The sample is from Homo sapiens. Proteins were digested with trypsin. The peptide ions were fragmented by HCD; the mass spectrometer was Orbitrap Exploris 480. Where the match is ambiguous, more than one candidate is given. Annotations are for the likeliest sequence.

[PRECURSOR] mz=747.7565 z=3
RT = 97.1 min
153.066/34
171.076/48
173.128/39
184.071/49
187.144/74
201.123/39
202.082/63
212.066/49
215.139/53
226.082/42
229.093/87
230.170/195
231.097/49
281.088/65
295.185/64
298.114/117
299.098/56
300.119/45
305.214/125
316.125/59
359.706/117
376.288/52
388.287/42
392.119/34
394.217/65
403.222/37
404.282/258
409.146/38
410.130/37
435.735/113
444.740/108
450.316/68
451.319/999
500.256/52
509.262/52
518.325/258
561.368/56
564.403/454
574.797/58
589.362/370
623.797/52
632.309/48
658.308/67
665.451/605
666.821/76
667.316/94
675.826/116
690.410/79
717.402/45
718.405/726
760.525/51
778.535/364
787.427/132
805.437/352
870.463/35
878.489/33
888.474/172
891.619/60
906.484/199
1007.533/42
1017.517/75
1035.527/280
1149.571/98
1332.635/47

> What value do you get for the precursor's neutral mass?
2240.248 Da = 3 × (m/z − 1.00728).

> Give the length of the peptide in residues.
A total of 15 residues.

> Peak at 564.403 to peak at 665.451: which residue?
Taking the difference yields 101.048, in agreement with threonine (T), residue mass 101.048.

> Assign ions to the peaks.
451.32: y1+, 564.40: y2+, 665.45: y3+, 778.54: y4+, 891.62: y5+, 404.28: b1+, 518.33: b2+, 589.36: b3+, 718.41: b4+, 805.44: b5+, 906.48: b6+, 1035.53: b7+, 1149.57: b8+, 760.53: y4-H2O+, 787.43: b5-H2O+, 888.47: b6-H2O+, 1017.52: b7-H2O+, 1332.64: b10-H2O+, 376.29: a1+, 561.37: a3+, 690.41: a4+, 878.49: a6+, 1007.53: a7+, 173.13: int(SL-CO), 184.07: int(NS-H2O), 187.14: int(LT-CO), 201.12: int(SL), 202.08: int(NS), 215.14: int(LT), 229.09: int(NN), 231.10: int(TE), 298.11: int(NNS-H2O), 316.13: int(NNS), 305.21: whole tag

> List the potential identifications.
(+304.21)-VNAESTENNSLLTIK(+304.21) (near certain)

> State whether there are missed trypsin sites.
No missed sites.